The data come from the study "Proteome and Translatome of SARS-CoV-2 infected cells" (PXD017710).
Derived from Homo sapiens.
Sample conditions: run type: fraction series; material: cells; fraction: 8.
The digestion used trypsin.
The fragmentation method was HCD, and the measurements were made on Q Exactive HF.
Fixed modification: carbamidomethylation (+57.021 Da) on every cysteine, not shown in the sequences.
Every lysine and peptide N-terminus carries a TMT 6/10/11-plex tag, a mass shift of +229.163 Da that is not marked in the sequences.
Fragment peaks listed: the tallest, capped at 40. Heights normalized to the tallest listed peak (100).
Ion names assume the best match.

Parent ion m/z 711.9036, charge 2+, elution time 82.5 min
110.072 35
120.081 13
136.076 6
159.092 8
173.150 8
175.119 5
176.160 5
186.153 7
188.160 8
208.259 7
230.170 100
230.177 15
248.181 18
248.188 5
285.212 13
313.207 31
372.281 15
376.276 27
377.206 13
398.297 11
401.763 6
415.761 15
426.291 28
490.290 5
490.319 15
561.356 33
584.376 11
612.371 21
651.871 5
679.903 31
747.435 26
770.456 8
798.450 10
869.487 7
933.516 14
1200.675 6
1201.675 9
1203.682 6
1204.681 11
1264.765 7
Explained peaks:
y1 +K: 376.276
y2 +N: 490.319
y3 +A: 561.356
y4 +W: 747.435
y5 +W: 933.516
b1 +M[+15.9949]: 377.206
b2 +I: 490.290
b2-CH4SO: 426.291
b3-CH4SO: 612.371
b4-CH4SO: 798.450
b5-CH4SO: 869.487
prec-CH4SO(2+): 679.903
imm(W): 159.092
intact tag: 230.170
Sequence: M[+15.9949]IWWANK
How sure: 99%
Also possible: nothing close
Modified residues: oxidation on M1; Theoretical neutral mass: 1421.7895 Da; Mass error: +2.2 ppm; Matched intensity: 54%; Source protein: Stalled ribosome sensor GCN1 (GCN1, Q92616); Protein's organism: Homo sapiens; Measured neutral mass: 1421.793 Da; Residues whose order the peaks leave open: none